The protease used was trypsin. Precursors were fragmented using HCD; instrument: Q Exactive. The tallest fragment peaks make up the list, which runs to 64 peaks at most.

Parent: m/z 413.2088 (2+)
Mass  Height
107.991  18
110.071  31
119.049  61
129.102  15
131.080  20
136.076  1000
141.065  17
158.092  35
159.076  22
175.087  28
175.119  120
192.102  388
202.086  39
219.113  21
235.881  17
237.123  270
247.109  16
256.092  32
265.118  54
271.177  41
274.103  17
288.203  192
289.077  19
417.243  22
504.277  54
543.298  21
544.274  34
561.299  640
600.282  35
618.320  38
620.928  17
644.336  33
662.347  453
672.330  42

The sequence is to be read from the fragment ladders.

Precursor neutral mass is 824.403 Da (m/z 413.2088, charge state 2+).

y-ion series, C-terminus onward, starting at 19.018 (water plus a proton):
y1 175.119: +156.101 = R
y2 288.203: +113.084 = L/I
y3 417.243: +129.040 = E
y4 504.277: +87.034 = S
y5 561.299: +57.022 = G
y6 662.347: +101.048 = T
Between the last y ion and the whole peptide (MH+): 163.06 = Y

YTGSEIR is the matched peptide, and its calculated mass is 824.403 Da. The masses do not tell L from I, so that choice is not read from the ladders.

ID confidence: very high, 99%
Peak identities:
131.08: int(TG-CO)
136.08: imm(Y)
141.07: int(TG-H2O)
158.09: y1-NH3
159.08: int(TG)
175.12: y1
237.12: a2
247.11: b2-H2O
256.09: int(GSE-H2O)
265.12: b2
271.18: y2-NH3
274.10: int(GSE)
288.20: y2
417.24: y3
504.28: y4
544.27: y5-NH3
561.30: y5
644.34: y6-H2O
662.35: y6